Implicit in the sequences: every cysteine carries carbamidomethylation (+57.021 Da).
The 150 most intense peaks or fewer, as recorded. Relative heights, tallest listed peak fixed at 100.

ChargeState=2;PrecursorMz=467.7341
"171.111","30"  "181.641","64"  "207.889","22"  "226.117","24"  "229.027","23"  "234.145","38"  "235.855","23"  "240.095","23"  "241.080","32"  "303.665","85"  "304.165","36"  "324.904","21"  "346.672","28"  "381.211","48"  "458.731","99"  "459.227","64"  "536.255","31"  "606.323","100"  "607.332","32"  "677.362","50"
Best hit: QEAPQFSK (98%)
Theoretical neutral mass: 933.4556 Da; Precursor error: -2.1 ppm; Intensity explained: 76%; Backbone bonds with an ion: 4 of 7; Measured neutral mass: 933.454 Da; Order not fixed by the main ion series: Q1-E2, P4-Q5, S7-K8
Labelled peaks: internal PQ = 226.12; y(2) = 234.15; b(2)-H2O = 240.10; b(2)-NH3 = 241.08; y(5)^2+ = 303.67; y(5)^2+ isotope = 304.17; y(3) = 381.21; parent-H2O^2+ = 458.73; parent-NH3^2+ = 459.23; b(5)-H2O = 536.26; y(5) = 606.32; y(5) isotope = 607.33; y(6) = 677.36

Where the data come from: This sample is of Saccharomyces cerevisiae origin. Proteins were subjected to digestion with trypsin. For these measurements the instrument was Orbitrap Eclipse and fragmentation was done by HCD.